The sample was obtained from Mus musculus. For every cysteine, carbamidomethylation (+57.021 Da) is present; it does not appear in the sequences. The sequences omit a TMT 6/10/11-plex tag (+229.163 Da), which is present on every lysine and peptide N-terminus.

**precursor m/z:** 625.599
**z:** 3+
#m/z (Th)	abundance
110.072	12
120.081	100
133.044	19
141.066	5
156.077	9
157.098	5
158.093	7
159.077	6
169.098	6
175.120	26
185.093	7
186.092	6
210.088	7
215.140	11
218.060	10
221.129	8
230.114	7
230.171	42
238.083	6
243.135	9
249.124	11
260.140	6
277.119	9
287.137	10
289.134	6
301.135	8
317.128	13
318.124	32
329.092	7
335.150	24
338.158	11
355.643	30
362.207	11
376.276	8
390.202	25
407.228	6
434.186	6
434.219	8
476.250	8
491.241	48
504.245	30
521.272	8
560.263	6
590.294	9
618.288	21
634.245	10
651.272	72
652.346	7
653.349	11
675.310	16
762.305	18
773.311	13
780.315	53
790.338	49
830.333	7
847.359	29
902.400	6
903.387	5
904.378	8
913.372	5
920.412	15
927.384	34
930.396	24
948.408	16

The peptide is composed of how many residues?
14 residues.

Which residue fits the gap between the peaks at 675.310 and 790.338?
Subtraction gives 115.028, which matches the residue mass of asparagine (N) with deamidation (115.027).

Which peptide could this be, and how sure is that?
  CNNGN[Deamidated]GTFECGVCR 0.99

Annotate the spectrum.
ion	m/z
immonium F	120.081
immonium C(cam)	133.044
int. GT-H2O	141.066
int. GV	157.098
y1-NH3	158.093
int. GT	159.077
y1	175.120
int. CG	218.060
int. TF-CO	221.129
tag ion	230.171
int. TF	249.124
int. FE	277.119
int. CGV	317.128
y2-NH3	318.124
y2	335.150
a1	362.207
b1	390.202
y3	434.219
a2	476.250
y4	491.241
b2	504.245
a3	590.294
b3	618.288
y5-NH3	634.245
y5	651.272
b4	675.310
y6-H2O	762.305
b5-NH3	773.311
y6	780.315
b5	790.338
b6-NH3	830.333
b6	847.359
a7	920.412
y7	927.384
b7-H2O	930.396
b7	948.408